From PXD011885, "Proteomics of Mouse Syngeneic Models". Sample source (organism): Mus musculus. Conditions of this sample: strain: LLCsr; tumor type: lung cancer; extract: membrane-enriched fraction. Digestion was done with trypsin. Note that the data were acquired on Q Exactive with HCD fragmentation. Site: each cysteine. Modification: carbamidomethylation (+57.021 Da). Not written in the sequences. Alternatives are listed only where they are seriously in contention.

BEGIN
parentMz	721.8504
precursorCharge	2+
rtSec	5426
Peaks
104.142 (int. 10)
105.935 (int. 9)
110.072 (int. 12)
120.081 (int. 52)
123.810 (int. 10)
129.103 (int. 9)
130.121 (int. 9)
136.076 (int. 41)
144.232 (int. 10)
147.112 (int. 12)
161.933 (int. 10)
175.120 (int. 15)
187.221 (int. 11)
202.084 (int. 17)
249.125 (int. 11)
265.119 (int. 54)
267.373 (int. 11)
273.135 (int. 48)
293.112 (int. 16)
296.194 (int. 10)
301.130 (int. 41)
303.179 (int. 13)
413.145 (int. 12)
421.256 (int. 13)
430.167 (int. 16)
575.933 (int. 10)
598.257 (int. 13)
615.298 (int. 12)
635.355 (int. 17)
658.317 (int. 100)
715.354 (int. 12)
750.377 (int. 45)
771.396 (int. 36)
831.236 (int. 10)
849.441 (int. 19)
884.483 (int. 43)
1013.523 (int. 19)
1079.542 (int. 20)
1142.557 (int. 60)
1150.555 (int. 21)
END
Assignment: NWEEIIPEEQR
Assignment confidence: confident
Mods: none | Elemental formula: C63H95N17O22 | Monoisotopic mass: 1441.6838 Da | Error: +1.7 ppm | Explained intensity: 44% | Precursor neutral mass: 1441.686 Da | Order not shown by the fragments: N1-W2, P7-E9
Ion assignments:
175.120	y1
273.135	a2
301.130	b2
303.179	y2
413.145	b3-NH3
430.167	b3
658.317	y5
771.396	y6
884.483	y7
1013.523	y8
1142.557	y9